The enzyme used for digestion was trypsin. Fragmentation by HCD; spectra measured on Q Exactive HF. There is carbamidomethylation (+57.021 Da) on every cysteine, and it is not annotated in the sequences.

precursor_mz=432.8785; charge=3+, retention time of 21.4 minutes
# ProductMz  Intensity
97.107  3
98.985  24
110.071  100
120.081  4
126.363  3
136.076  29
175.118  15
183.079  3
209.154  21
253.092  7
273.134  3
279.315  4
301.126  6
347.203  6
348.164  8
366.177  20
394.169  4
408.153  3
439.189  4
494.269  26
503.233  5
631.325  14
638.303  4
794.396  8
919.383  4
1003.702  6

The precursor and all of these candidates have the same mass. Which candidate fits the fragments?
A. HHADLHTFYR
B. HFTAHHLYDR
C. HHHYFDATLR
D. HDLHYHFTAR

HDLHYHFTAR, listed as D. Count of matched b and y ions: 1 for A, 2 for B, 1 for C and 8 for D.

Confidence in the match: very high, 99%
Ion assignments: 110.071 = imm H; 120.081 = imm F; 136.076 = imm Y; 175.118 = y1+; 253.092 = b2+; 273.134 = internal HY-CO; 301.126 = internal HY; 347.203 = y3+; 348.164 = b3-H2O+; 366.177 = b3+; 494.269 = y4+; 503.233 = b4+; 631.325 = y5+; 794.396 = y6+